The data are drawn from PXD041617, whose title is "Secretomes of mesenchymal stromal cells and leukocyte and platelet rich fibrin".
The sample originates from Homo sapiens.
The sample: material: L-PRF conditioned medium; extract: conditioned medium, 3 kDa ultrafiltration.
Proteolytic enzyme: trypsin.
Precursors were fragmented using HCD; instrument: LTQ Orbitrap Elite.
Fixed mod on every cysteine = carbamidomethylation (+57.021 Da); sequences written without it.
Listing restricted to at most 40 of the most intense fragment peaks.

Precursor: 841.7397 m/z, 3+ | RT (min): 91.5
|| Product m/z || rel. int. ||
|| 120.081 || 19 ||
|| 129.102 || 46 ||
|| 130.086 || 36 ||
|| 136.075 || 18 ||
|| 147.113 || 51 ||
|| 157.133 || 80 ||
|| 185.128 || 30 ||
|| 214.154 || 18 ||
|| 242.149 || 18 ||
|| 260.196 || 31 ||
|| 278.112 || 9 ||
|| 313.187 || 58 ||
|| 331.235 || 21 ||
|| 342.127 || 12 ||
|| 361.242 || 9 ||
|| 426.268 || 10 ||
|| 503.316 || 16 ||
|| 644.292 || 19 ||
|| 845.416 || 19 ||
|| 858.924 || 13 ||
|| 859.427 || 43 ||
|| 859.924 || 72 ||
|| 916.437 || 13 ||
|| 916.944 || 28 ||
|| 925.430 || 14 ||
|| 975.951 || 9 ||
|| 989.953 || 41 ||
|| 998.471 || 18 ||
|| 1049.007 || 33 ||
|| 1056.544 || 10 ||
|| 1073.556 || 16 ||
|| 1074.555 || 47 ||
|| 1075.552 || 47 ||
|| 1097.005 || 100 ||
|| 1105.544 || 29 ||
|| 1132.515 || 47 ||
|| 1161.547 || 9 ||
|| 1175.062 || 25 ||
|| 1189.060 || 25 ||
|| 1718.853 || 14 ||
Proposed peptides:
1. [-17.0265]-QESTEYRRQVQSLTCEVDALK (confidence 0.90)
Modified residues: cyclisation to pyroglutamate on the N-terminus
Monoisotopic mass: 2522.2071 Da
Mass error: -3.9 ppm
Intensity explained: 43%
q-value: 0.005
Measured neutral mass: 2522.197 Da
Order not fixed by the main ion series: Q1-Q9, V10-T14, V17-D18
Interpreted peaks: 147.113 is y1; 260.196 is y2; 331.235 is y3; 1161.547 is b9; 845.416 is b14^2; 925.430 is b15^2; 989.953 is b16^2; 1097.005 is b18^2; 1132.515 is b19^2; 1189.060 is b20^2; 129.102 is y1-H2O; 130.086 is y1-NH3; 916.437 is b15-H2O^2; 136.075 is immonium Y; 916.944 is b15-H2O^2 M+1